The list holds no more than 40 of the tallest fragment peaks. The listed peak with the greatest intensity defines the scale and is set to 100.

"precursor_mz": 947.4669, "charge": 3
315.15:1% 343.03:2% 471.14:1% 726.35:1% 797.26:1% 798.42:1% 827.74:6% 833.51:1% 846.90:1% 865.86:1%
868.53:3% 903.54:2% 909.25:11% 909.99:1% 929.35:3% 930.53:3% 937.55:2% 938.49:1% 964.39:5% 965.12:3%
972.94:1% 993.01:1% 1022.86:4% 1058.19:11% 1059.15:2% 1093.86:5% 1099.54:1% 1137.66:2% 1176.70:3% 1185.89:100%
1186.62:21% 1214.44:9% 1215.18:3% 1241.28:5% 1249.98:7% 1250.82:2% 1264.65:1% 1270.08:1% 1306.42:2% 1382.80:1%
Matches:
#1 [Carbamidomethyl]-GDIQPSAAVQPLSHPSGSGEPEAQQPAK | 0.35
Ions assigned: 343.03 = b3, 868.53 = y8, 909.25 = y18++, 1022.86 = y20++, 1058.19 = y21++, 1093.86 = y22++, 1176.70 = y24-H2O++, 1185.89 = y24++, 1249.98 = y25++, 1306.42 = y26++

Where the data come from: Organism(s): Canis lupus familiaris. The sample: strain: MDCK; material: extracellular vesicles from conditioned medium; medium: MEM with 5% exosome-depleted FBS; extract: ultracentrifugation pellet, tryptic digest. Peptides were generated by digestion with trypsin. The instrument in this experiment was LTQ Orbitrap Elite. Expect fragment mass errors of up to 0.5 m/z.